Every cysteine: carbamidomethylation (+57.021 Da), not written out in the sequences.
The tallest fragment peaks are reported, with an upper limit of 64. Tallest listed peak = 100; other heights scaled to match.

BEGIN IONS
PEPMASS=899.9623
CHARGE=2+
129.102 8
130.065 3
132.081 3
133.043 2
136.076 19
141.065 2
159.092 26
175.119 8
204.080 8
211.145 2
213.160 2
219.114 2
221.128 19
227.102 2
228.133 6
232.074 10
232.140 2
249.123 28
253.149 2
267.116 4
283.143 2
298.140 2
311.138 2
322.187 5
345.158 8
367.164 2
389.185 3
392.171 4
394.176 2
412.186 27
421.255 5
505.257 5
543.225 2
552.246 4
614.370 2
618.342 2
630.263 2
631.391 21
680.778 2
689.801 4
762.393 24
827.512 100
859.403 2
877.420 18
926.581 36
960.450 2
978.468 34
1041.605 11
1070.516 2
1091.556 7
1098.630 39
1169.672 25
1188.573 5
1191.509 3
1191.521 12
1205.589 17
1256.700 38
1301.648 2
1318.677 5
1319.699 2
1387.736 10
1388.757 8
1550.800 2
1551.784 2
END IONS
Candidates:
1. TFYMSAGDVPVPIVFR 0.99
Chemical formula: C85H127N19O22S | Monoisotopic mass: 1797.9124 Da | Backbone bonds with an ion: 12 of 15 | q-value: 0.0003 | Protein match: Pyruvate dehydrogenase E1 component subunit beta (NEMVEDRAFT_v1g236978, A7S6S9) | Position in protein: 134-149 | Species: Nematostella vectensis
Peak assignments:
y1+: 175.119
y2+: 322.187
y3+: 421.255
y5+: 631.391
y7+: 827.512
y8+: 926.581
y9+: 1041.605
y10+: 1098.630
y11+: 1169.672
y12+: 1256.700
y13+: 1387.736
y14+: 1550.800
b2+: 249.123
b3+: 412.186
b4+: 543.225
b5+: 630.263
y5-NH3+: 614.370
b3-H2O+: 394.176
a2+: 221.128
internal-PI: 211.145
internal-IV: 213.160
internal-FY-CO: 283.143
internal-FY: 311.138
Y immonium: 136.076

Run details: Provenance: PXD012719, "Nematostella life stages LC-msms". Sample source (organism): Nematostella vectensis. For digestion, trypsin was used. Data were collected on Q Exactive. Peaks come from MaxQuant's processed lists, in which most multiply charged fragments are given as 1+.